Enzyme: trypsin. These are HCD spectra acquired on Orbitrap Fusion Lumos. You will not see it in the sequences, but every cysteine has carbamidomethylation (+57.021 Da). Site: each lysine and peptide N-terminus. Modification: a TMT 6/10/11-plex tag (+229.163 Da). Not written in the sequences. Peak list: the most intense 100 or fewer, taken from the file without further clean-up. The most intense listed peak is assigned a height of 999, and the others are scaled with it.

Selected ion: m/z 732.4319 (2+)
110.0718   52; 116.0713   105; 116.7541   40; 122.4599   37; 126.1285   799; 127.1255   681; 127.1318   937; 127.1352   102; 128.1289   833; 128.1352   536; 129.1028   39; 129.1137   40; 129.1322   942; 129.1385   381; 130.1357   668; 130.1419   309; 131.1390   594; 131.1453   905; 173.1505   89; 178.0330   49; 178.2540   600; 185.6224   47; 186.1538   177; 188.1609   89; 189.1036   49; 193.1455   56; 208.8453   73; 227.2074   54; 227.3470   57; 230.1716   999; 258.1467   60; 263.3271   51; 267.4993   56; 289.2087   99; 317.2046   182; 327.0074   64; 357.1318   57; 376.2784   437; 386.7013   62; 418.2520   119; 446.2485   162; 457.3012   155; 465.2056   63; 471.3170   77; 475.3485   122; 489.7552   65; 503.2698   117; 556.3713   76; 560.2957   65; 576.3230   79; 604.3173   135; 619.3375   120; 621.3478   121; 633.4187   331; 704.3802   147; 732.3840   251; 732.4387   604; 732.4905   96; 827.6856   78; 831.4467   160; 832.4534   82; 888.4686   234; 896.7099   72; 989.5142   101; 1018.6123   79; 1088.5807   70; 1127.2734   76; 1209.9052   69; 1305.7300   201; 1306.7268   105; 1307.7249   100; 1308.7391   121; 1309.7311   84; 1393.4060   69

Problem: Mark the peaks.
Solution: 376.2784 y1 +K; 475.3485 y2 +V; 633.4187 y4 +GT; 1018.6123 y8; 317.2046 b1 +S; 446.2485 b2 +E; 503.2698 b3 +G; 604.3173 b4 +T; 831.4467 b6 +QV; 888.4686 b7 +G; 989.5142 b8 +T; 1088.5807 b9 +V; 289.2087 a1; 418.2520 a2; 576.3230 a4; 258.1467 int. VGT; 230.1716 tag ion; 126.1285 reporter; 127.1255 reporter; 127.1318 reporter; 127.1352 reporter; 128.1289 reporter; 128.1352 reporter; 129.1322 reporter; 129.1385 reporter; 130.1357 reporter; 130.1419 reporter; 131.1390 reporter; 131.1453 reporter; 832.4534 b6 isotope

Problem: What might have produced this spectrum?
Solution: SEGTQVGTVK (0.99)